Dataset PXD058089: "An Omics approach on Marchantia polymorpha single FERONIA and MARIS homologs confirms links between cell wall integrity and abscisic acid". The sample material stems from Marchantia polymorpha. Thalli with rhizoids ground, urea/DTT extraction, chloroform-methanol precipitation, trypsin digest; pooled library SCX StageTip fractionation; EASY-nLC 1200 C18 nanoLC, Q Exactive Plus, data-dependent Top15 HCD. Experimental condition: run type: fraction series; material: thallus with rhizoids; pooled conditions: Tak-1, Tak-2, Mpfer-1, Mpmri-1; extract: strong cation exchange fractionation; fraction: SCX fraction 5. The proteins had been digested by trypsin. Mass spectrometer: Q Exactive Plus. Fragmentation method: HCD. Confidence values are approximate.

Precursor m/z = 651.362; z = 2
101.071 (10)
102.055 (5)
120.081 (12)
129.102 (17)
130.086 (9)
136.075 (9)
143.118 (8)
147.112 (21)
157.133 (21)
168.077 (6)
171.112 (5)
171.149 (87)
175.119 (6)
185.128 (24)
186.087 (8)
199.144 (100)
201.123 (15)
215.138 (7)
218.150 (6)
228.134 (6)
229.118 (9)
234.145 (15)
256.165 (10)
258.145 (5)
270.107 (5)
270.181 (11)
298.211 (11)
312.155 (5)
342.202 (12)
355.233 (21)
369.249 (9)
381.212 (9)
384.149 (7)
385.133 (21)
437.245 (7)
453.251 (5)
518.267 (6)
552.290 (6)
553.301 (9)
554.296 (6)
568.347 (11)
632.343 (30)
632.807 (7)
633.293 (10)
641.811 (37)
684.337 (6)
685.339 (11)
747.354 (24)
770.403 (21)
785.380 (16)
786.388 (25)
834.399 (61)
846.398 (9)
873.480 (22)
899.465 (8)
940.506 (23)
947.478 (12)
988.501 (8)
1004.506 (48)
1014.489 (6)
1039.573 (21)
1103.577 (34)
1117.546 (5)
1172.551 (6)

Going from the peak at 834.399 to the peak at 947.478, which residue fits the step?
A residue mass of 113.084, that of leucine or isoleucine (L/I), matches the observed gap of 113.079.

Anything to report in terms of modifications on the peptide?
Yep: oxidation on M10.

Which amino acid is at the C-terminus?
K (lysine).

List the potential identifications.
VVVGISDGPM[Oxidation]LAK
Probability: 99%

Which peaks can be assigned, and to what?
y_1-18 at 129.102 | y_1-17 at 130.086 | int GI-28 at 143.118 | y_1 at 147.112 | int LA-28 at 157.133 | int GI at 171.112 | a_2 at 171.149 | int LA at 185.128 | b_2 at 199.144 | y_2-17 at 201.123 | y_2 at 218.150 | int VVG at 256.165 | int GIS at 258.145 | int DGP at 270.107 | int VGI at 270.181 | b_3 at 298.211 | b_4 at 355.233 | int VVGI at 369.249 | y_11^2 at 552.290 | y_6-64 at 568.347 | y_6 at 632.343 | y_8-64 at 770.403 | y_8 at 834.399 | y_10-64 at 940.506 | y_9 at 947.478 | y_10 at 1004.506 | y_11-64 at 1039.573 | y_11 at 1103.577
Likely interfering peptide: QGTDLTMTAFSK (2+, m/z 650.32): b_2 at 186.087 | y_2 at 234.145 | y_3 at 381.212 | y_5 at 553.301 | y_6 at 684.337 | y_7 at 785.380